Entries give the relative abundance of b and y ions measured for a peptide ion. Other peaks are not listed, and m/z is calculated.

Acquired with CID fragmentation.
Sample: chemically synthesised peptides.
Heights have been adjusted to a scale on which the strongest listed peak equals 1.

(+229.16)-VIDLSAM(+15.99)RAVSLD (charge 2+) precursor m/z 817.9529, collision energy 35
329.24	0.182 b(1)
442.32	0.091 b(2)
557.35	1.000 b(3)
601.84	0.091 b(9) 2+
651.38	0.273 b(10) 2+
670.43	0.091 b(4)
694.89	0.273 b(11) 2+
751.43	0.364 b(12) 2+
757.47	0.091 b(5)
1078.56	0.455 y(10)
1306.67	0.091 y(12)

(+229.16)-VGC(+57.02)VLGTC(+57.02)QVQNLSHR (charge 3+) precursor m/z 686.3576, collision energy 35
312.18	0.190 y(2)
313.67	0.080 y(5) 2+
329.24	0.050 b(1)
377.70	0.080 y(6) 2+
386.26	0.020 b(2)
399.21	0.490 y(3)
427.24	0.030 y(7) 2+
491.26	0.030 y(8) 2+
512.29	0.250 y(4)
546.29	0.160 b(3)
571.28	0.330 y(9) 2+
621.80	0.310 y(10) 2+
626.34	0.570 y(5)
645.36	0.920 b(4)
650.31	0.380 y(11) 2+
706.86	0.160 y(12) 2+
754.40	0.930 y(6)
756.39	0.100 y(13) 2+
758.44	1.000 b(5)
815.46	0.390 b(6)
836.41	0.110 y(14) 2+
853.46	0.510 y(7)
864.92	0.140 y(15) 2+
916.51	0.530 b(7)
941.98	0.170 b(15) 2+
981.52	0.220 y(8)
1076.54	0.100 b(8)
1141.55	0.170 y(9)
1204.60	0.150 b(9)
1242.60	0.040 y(10)
1299.62	0.050 y(11)
1303.67	0.100 b(10)
1412.71	0.020 y(12)
1431.73	0.010 b(11)
1545.77	0.010 b(12)

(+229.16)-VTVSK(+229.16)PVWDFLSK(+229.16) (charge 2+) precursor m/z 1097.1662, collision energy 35
329.24	0.050 b(1)
376.28	0.090 y(1)
430.29	0.100 b(2)
463.31	0.160 y(2)
529.35	0.090 b(3)
576.39	0.080 y(3)
585.39	0.020 b(7) 2+
616.39	0.070 b(4)
678.43	0.030 b(8) 2+
723.46	0.750 y(4)
735.94	0.260 b(9) 2+
789.48	0.070 y(9) 2+
809.47	0.090 b(10) 2+
832.99	0.120 y(10) 2+
838.49	0.140 y(5)
866.02	0.070 b(11) 2+
882.53	0.090 y(11) 2+
909.53	0.050 b(12) 2+
933.05	0.350 y(12) 2+
973.64	0.550 b(5)
1024.57	0.200 y(6)
1070.70	0.030 b(6)
1123.63	0.030 y(7)
1169.77	0.150 b(7)
1220.69	1.000 y(8)
1355.85	0.070 b(8)
1470.87	0.530 b(9)
1577.95	0.070 y(9)
1617.94	0.060 b(10)
1664.98	0.150 y(10)
1731.02	0.090 b(11)
1764.05	0.040 y(11)
1818.06	0.040 b(12)
1865.09	0.110 y(12)

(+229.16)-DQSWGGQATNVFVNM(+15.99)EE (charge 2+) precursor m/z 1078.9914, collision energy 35
345.20	0.060 b(1)
424.14	0.050 y(3)
473.26	0.050 b(2)
538.18	0.350 y(4)
560.29	0.080 b(3)
637.25	0.210 y(5)
746.37	0.200 b(4)
784.32	0.680 y(6)
803.39	0.080 b(5)
860.41	0.070 b(6)
883.39	0.120 y(7)
988.47	0.330 b(7)
997.43	0.290 y(8)
1059.51	0.190 b(8)
1098.48	0.060 y(9)
1160.55	0.230 b(9)
1169.51	0.150 y(10)
1274.60	0.140 b(10)
1297.57	0.030 y(11)
1354.59	0.050 y(12)
1373.66	1.000 b(11)
1411.62	0.150 y(13)
1520.73	0.220 b(12)
1597.70	0.030 y(14)
1619.80	0.490 b(13)
1684.73	0.010 y(15)
1733.84	0.050 b(14)
1812.79	0.030 y(16)

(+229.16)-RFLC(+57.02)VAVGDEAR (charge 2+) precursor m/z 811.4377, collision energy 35
246.16	0.180 y(2)
375.20	0.440 y(3)
386.27	0.070 b(1)
488.78	0.060 b(6) 2+
490.23	0.030 y(4)
533.34	0.020 b(2)
538.32	0.050 b(7) 2+
545.27	0.040 y(10) 2+
547.25	0.060 y(5)
566.83	0.030 b(8) 2+
618.81	0.020 y(11) 2+
624.34	0.370 b(9) 2+
646.42	0.100 b(3)
688.86	0.120 b(10) 2+
717.35	0.080 y(7)
724.38	0.190 b(11) 2+
816.42	0.020 y(8)
905.52	0.040 b(5)
976.56	0.120 b(6)
1075.63	0.090 b(7)
1089.54	0.080 y(10)
1132.65	0.040 b(8)
1236.60	0.240 y(11)
1247.68	1.000 b(9)
1376.72	0.310 b(10)
1447.76	0.160 b(11)

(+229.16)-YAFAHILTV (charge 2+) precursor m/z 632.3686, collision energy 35
219.13	0.010 y(2)
332.22	0.010 y(3)
410.22	0.740 b(5) 2+
445.30	0.010 y(4)
466.76	1.000 b(6) 2+
523.31	0.910 b(7) 2+
573.83	0.580 b(8) 2+
582.36	0.050 y(5)
611.34	0.020 b(3)
682.38	0.130 b(4)
819.44	0.130 b(5)
932.52	0.080 b(6)
1045.60	0.010 b(7)

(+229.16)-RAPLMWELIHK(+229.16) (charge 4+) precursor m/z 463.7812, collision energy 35
193.64	0.010 b(1) 2+
229.16	0.010 b(2) 2+
257.17	0.500 y(2) 2+
313.71	0.050 y(3) 2+
370.26	0.090 y(4) 2+
376.28	0.400 y(1)
386.27	0.010 b(1)
399.75	0.030 b(5) 2+
434.78	0.010 y(5) 2+
492.79	0.120 b(6) 2+
513.33	0.390 y(2)
527.82	0.030 y(6) 2+
557.31	0.680 b(7) 2+
593.34	0.040 y(7) 2+
613.85	1.000 b(8) 2+
626.42	0.030 y(3)
670.39	0.550 b(9) 2+
698.40	0.030 y(9) 2+
1113.61	0.010 b(7)
1226.69	0.010 b(8)

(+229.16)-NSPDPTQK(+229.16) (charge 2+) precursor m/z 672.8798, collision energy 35
344.21	0.050 b(1)
376.28	0.080 y(1)
431.25	0.110 b(2)
457.76	0.010 y(6) 2+
504.33	0.040 y(2)
605.38	0.030 y(3)
643.32	0.940 b(4)
702.43	1.000 y(4)
817.46	0.020 y(5)
841.43	0.020 b(6)
914.51	0.120 y(6)
969.48	0.040 b(7)
1001.55	0.040 y(7)

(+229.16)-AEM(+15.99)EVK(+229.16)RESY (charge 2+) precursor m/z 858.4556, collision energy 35
301.21	0.122 b(1)
430.25	0.581 b(2)
505.80	0.068 y(6) 2+
554.26	0.176 y(4)
570.32	0.054 y(7) 2+
577.29	0.041 b(3)
581.83	0.041 b(6) 2+
643.83	0.541 y(8) 2+
659.88	0.406 b(7) 2+
706.33	0.446 b(4)
708.36	0.135 y(9) 2+
724.40	0.933 b(8) 2+
767.92	0.824 b(9) 2+
805.40	0.622 b(5)
911.51	0.324 y(5)
1010.58	1.000 y(6)
1139.63	0.203 y(7)
1162.65	0.095 b(6)
1286.66	0.189 y(8)
1415.70	0.122 y(9)

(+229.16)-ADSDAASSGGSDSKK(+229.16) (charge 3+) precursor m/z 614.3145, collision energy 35
296.21	0.100 y(3) 2+
301.21	0.010 b(1)
353.72	0.050 y(4) 2+
376.28	0.250 y(1)
397.23	0.050 y(5) 2+
416.23	0.080 b(2)
425.75	0.040 y(6) 2+
454.26	0.090 y(7) 2+
497.77	0.110 y(8) 2+
503.27	0.040 b(3)
504.37	0.130 y(2)
541.29	0.150 y(9) 2+
576.81	1.000 y(10) 2+
591.40	0.190 y(3)
618.29	0.040 b(4)
669.84	0.050 y(12) 2+
689.33	0.120 b(5)
706.43	0.080 y(4)
713.35	0.090 y(13) 2+
733.33	0.020 b(14) 2+
760.37	0.150 b(6)
770.87	0.060 y(14) 2+
793.46	0.040 y(5)
847.40	0.080 b(7)
850.48	0.050 y(6)
907.50	0.070 y(7)
934.43	0.030 b(8)
991.45	0.050 b(9)
994.54	0.030 y(8)
1048.47	0.030 b(10)
1135.51	0.020 b(11)
1152.61	0.120 y(10)
1250.53	0.050 b(12)

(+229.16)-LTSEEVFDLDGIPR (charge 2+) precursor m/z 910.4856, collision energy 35
272.17	0.040 y(2)
343.25	0.100 b(1)
385.26	0.010 y(3)
442.28	1.000 y(4)
444.30	0.080 b(2)
531.33	0.040 b(3)
557.30	0.030 y(5)
660.38	0.130 b(4)
670.39	0.640 y(6)
785.42	0.060 y(7)
789.42	0.250 b(5)
888.49	0.280 b(6)
932.48	0.080 y(8)
1031.55	0.110 y(9)
1035.56	0.100 b(7)
1150.58	0.630 b(8)
1160.59	0.100 y(10)
1263.67	0.060 b(9)
1289.64	0.040 y(11)
1376.67	0.090 y(12)
1378.69	0.700 b(10)
1435.72	0.070 b(11)
1477.72	0.180 y(13)
1548.80	0.100 b(12)
1645.85	0.020 b(13)